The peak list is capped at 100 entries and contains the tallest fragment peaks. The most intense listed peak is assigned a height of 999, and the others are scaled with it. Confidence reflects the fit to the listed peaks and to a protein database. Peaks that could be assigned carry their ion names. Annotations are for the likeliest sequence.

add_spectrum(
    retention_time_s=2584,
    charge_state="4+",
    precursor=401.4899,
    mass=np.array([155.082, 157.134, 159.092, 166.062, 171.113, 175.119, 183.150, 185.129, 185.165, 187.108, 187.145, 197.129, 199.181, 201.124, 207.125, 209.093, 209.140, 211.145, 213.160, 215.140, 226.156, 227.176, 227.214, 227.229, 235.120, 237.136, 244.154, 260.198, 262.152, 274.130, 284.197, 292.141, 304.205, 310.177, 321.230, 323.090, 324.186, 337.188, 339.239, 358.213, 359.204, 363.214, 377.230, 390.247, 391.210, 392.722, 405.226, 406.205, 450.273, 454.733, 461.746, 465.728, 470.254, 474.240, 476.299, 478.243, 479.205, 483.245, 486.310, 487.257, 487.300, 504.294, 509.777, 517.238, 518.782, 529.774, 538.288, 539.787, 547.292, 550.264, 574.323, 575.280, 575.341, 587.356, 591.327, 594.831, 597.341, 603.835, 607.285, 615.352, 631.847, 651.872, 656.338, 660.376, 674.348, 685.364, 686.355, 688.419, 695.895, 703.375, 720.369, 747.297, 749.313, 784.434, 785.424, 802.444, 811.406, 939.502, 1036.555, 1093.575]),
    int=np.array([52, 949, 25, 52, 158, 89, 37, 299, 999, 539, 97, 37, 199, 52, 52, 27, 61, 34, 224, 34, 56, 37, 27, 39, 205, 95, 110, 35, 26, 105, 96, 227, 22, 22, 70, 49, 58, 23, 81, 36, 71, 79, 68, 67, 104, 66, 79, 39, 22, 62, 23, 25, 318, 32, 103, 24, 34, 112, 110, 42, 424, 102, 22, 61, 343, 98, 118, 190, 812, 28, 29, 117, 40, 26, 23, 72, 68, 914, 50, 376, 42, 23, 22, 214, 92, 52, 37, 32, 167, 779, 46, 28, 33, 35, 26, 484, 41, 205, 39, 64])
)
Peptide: unidentified

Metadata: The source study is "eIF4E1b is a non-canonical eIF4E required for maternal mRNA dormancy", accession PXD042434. Species: Danio rerio. For digestion, trypsin was used. Fragmentation method: HCD.